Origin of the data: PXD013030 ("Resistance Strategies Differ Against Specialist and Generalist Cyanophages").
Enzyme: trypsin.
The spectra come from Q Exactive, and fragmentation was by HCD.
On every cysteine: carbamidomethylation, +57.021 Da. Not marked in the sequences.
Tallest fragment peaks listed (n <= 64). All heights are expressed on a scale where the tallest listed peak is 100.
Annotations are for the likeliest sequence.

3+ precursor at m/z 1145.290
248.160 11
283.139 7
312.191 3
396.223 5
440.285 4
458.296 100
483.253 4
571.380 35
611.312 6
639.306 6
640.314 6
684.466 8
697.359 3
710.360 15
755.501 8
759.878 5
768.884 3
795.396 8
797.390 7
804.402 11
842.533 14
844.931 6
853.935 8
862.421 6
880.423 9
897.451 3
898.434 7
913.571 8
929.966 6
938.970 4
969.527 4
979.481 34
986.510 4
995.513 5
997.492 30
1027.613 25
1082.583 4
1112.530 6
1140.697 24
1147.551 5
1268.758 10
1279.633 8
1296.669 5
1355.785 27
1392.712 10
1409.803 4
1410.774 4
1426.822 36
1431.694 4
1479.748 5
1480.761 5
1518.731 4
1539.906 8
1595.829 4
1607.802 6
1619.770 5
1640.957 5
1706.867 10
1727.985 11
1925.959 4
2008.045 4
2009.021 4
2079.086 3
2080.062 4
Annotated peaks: y4 = 458.296, y14 = 1426.822, y5 = 571.380, b10-H2O = 979.481, b10 = 997.492, y13 = 1355.785, y10 = 1027.613, y11 = 1140.697, y8 = 842.533, y17 = 1727.985, y2 = 248.160, b17^2 = 804.402, b18 = 1706.867, y12 = 1268.758, b14 = 1392.712, b9-H2O = 880.423, b18^2 = 853.935, y7 = 755.501, y9 = 913.571, y15 = 1539.906, b17-H2O^2 = 795.396, b13 = 1279.633, y6 = 684.466, b9 = 898.434, internal PNA = 283.139, b18-H2O^2 = 844.931, b13^2 = 640.314, a6 = 611.312, b6 = 639.306, b17 = 1607.802, y16 = 1640.957, b21-H2O^2 = 995.513, internal PNAL = 396.223, b15+i = 1480.761, b16-H2O^2 = 759.878, b27^2 = 1296.669, b15 = 1479.748, y14-NH3 = 1409.803, y4-H2O = 440.285, b20-H2O^2 = 938.970, internal PNALS = 483.253, b21 = 2008.045, b16^2 = 768.884, b22 = 2079.086, internal PLT = 312.191, b19^2 = 897.451
Interpretation: SVDSHLASTVPNALSGAVSTIASQLNASAILPLTK (almost certain, 99%)
Chemical formula: C149H253N41O51
Calculated mass: 3432.8464 Da
Share of listed intensity explained: 86%
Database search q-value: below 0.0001
Neutral mass: 3432.848 Da